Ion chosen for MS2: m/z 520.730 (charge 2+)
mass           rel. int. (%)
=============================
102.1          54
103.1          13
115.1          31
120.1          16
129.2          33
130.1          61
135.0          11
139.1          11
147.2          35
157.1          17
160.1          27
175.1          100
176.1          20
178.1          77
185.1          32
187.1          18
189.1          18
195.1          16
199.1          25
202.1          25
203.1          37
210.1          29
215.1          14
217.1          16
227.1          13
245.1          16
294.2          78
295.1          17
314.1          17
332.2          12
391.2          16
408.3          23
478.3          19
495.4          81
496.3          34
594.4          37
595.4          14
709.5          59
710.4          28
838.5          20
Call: DSEDVSNFK (very strong, 99%)
Mods: none
Explained intensity: 57%
Bond coverage: 7 of 8
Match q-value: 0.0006
Precursor neutral mass: 1039.445 Da
Cleavage: one end was not made by the enzyme
Residues whose order the peaks leave open: D1-S2
Annotation: 175.1 (a2) | 495.4 (y4) | 294.2 (y2) | 709.5 (y6) | 594.4 (y5) | 203.1 (b2) | 147.2 (y1) | 496.3 (y4 isotope) | 129.2 (y1-H2O) | 185.1 (b2-H2O) | 710.4 (y6 isotope) | 408.3 (y3) | 838.5 (y7) | 478.3 (y4-NH3) | 314.1 (b3-H2O) | 391.2 (y3-NH3) | 120.1 (immonium F) | 595.4 (y5 isotope) | 332.2 (b3)

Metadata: Proteins were cut into peptides with trypsin. Fragmentation: HCD. Low-resolution MS/MS; allow 0.5 m/z on fragment masses.